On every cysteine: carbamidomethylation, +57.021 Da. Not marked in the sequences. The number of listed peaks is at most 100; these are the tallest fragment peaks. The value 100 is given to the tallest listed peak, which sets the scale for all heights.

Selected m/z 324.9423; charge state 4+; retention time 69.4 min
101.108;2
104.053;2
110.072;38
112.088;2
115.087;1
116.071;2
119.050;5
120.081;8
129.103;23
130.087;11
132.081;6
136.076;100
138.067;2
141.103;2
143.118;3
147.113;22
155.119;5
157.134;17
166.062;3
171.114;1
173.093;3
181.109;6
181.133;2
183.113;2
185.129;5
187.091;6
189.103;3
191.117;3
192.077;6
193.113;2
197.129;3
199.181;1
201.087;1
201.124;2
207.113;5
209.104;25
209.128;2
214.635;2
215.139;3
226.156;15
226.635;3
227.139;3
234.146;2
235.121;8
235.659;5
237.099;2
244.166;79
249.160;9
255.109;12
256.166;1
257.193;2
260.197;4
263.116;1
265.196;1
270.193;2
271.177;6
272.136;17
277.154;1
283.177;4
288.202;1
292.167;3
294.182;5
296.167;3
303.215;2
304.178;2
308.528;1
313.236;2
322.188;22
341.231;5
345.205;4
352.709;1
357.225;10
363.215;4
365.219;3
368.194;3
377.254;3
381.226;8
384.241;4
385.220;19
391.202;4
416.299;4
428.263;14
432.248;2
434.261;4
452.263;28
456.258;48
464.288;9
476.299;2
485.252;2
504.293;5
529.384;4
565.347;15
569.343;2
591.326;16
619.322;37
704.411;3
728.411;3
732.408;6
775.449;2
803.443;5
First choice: LDRLAYIAHPK 99%
Modified residues: none
Mass error: +3.9 ppm
Explained intensity: 70%
Cleavages seen: 7 of 10
Protein match: Large ribosomal subunit protein eL29 (RPL29, P47914)
Protein positions: 93-103
Neutral mass: 1295.740 Da
Annotation: {"136.076": "imm. Y", "244.166": "y2", "456.258": "internal-DRLA", "110.072": "imm. H", "452.263": "y4", "209.104": "internal-AH", "129.103": "y1-18", "147.113": "y1", "322.188": "internal-IAH", "385.220": "b3", "157.134": "internal-LA-28", "272.136": "internal-DR", "226.156": "y2-18", "565.347": "y5", "130.087": "y1-17", "357.225": "a3", "249.160": "internal-YI-28", "235.121": "internal-HP", "381.226": "y3", "732.408": "b6", "181.109": "internal-AH-28", "341.231": "internal-RLA", "185.129": "internal-LA", "504.293": "internal-RLAY", "363.215": "y3-18", "283.177": "y5^2", "191.117": "y3^2", "227.139": "y2-17", "728.411": "y6", "704.411": "a6", "226.635": "y4^2", "368.194": "b3-17", "569.343": "b5", "201.124": "a2", "485.252": "internal-YIAH", "270.193": "internal-RL", "112.088": "imm. R-17", "101.108": "imm. K", "193.113": "b3^2", "277.154": "internal-YI"}

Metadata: Sampled organism(s): Homo sapiens. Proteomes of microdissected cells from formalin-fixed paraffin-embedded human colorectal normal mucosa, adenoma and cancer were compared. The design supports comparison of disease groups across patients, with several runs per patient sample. Sample conditions: material: colorectal tissue, microdissected cells (FFPE); clinical group: cancer. Protein cleavage by trypsin. Frag. method: HCD.